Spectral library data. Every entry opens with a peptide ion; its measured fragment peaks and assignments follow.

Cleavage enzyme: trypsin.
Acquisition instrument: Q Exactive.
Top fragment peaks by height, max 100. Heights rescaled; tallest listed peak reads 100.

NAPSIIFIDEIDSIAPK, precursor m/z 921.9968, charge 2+
113.070 = 4%
120.081 = 3% [immonium F]
129.102 = 5% [y(1)-H2O]
141.066 = 12%
147.112 = 11% [y(1)]
157.097 = 15% [int(PS-CO)]
158.092 = 41% [a(2)]
167.081 = 37% [int(PS-H2O)]
173.129 = 3%
185.092 = 61% [int(PS)]
186.087 = 30% [b(2)]
224.103 = 10%
226.155 = 13% [y(2)-H2O]
227.177 = 3% [int(II)]
233.165 = 6% [int(IF-CO)]
244.166 = 58% [y(2)]
252.170 = 5%
254.149 = 5%
261.160 = 9% [int(IF)]
270.181 = 16%
280.165 = 82%
283.141 = 25% [b(3)]
298.140 = 5% [int(IDS-H2O)]
298.176 = 84% [y(3)-NH3]
315.203 = 46% [y(3)]
316.149 = 4% [int(IDS)]
335.136 = 5%
351.203 = 5%
352.160 = 19% [b(4)-H2O]
353.148 = 5% [b(4)-NH3]
358.161 = 5% [int(IDE)]
370.173 = 11% [b(4)]
376.185 = 4% [int(FID)]
379.198 = 3%
383.266 = 25%
411.262 = 34% [y(4)-NH3]
420.221 = 3%
428.289 = 4% [y(4)]
437.253 = 6%
443.261 = 3%
448.220 = 11%
455.259 = 4% [a(5)]
465.245 = 30% [b(5)-H2O]
466.239 = 11%
471.250 = 4%
483.258 = 12% [b(5)]
505.231 = 6% [int(FIDE)]
515.318 = 28% [y(5)]
530.332 = 10%
540.323 = 3%
541.333 = 3%
542.210 = 5%
558.327 = 16% [int(PSIIF)]
560.219 = 4%
579.312 = 4% [b(6)-NH3]
596.340 = 11% [b(6)]
618.312 = 6%
630.341 = 15% [y(6)]
655.295 = 10%
671.408 = 5% [int(PSIIFI)]
673.296 = 9%
731.397 = 5%
743.418 = 17% [b(7)]
786.414 = 4%
802.366 = 5%
820.367 = 5%
829.450 = 4% [y(15) 2+]
872.467 = 17% [y(8)]
873.445 = 5%
915.450 = 14%
916.465 = 3%
933.451 = 5%
986.486 = 4%
987.500 = 57% [y(9)]
1004.492 = 5%
1028.544 = 5%
1100.584 = 58% [b(10)]
1102.576 = 4%
1229.648 = 5% [y(11)-H2O]
1247.391 = 4%
1247.651 = 100% [y(11)]
1360.730 = 53% [y(12)]
1473.820 = 6% [y(13)]
1474.799 = 11%
1560.856 = 5% [y(14)]
1561.847 = 9%
1657.923 = 4% [y(15)]
1658.904 = 10%
Probability: 99%

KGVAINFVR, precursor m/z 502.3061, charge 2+
101.108 = 5% [a(1)]
102.091 = 2%
110.072 = 2%
120.081 = 12% [immonium F]
127.087 = 1%
129.102 = 55% [int(GV-CO)]
130.086 = 5%
131.451 = 1%
136.076 = 1%
141.102 = 4%
147.112 = 7%
157.097 = 4% [int(GV)]
158.092 = 2% [y(1)-NH3]
159.092 = 2%
167.055 = 1%
167.081 = 2%
168.113 = 4% [b(2)-H2O]
169.097 = 10% [b(2)-NH3]
175.119 = 17% [y(1)]
176.560 = 1%
183.149 = 4%
185.092 = 1%
186.123 = 8% [b(2)]
191.118 = 2%
197.129 = 1%
215.139 = 1%
228.134 = 4% [int(IN)]
234.122 = 1%
240.170 = 1%
243.134 = 1%
247.142 = 1% [int(FV)]
257.161 = 5% [y(2)-NH3]
257.197 = 4% [a(3)]
260.197 = 2%
267.182 = 5% [b(3)-H2O]
268.166 = 5% [b(3)-NH3]
274.188 = 2% [y(2)]
285.192 = 7% [b(3)]
299.062 = 6%
299.170 = 1% [int(AIN)]
307.697 = 4%
328.236 = 4% [a(4)]
339.203 = 4% [b(4)-NH3]
343.217 = 1%
344.977 = 1%
356.229 = 6% [b(4)]
361.185 = 1% [int(NFV)]
404.229 = 2% [y(3)-NH3]
415.035 = 1%
416.750 = 8%
418.261 = 2%
421.254 = 2% [y(3)]
441.316 = 2%
446.239 = 2% [int(AINF)]
460.313 = 2%
493.303 = 2% [precursor-H2O 2+]
493.796 = 10% [precursor-NH3 2+]
518.271 = 4% [y(4)-NH3]
535.299 = 17% [y(4)]
612.383 = 1%
614.382 = 2%
619.307 = 2%
631.346 = 1%
632.358 = 4%
648.382 = 26% [y(5)]
683.464 = 1%
685.415 = 2%
702.407 = 1%
711.450 = 4%
716.362 = 1%
719.419 = 52% [y(6)]
745.448 = 1%
748.437 = 1%
818.489 = 25% [y(7)]
858.487 = 4% [y(8)-NH3]
875.510 = 100% [y(8)]
885.488 = 5%
886.480 = 2%
903.475 = 3%
Probability: 99%